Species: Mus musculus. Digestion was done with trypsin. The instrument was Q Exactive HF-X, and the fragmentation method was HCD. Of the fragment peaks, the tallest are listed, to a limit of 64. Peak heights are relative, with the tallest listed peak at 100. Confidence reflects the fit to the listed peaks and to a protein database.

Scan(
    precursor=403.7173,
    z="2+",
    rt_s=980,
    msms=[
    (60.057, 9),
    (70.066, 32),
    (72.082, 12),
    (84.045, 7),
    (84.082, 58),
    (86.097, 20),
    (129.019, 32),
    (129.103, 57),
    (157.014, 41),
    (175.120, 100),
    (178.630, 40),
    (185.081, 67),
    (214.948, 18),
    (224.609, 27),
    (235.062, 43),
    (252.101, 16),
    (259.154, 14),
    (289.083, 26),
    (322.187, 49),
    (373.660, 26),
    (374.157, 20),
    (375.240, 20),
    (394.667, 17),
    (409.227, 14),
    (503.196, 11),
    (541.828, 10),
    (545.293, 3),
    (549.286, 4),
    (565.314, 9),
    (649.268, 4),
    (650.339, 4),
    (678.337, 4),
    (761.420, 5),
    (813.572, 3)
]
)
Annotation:
* 84.082 = K-NH3 immonium
* 175.120 = y1
* 322.187 = y2
* 678.337 = y6
Top hit: KGNNAFR 90%
Elemental formula: C34H55N13O10
Explained intensity: 26%
Cleavages seen: 3 of 6
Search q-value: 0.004
Measured neutral mass: 805.420 Da
Stretches of unproven order: G2-A5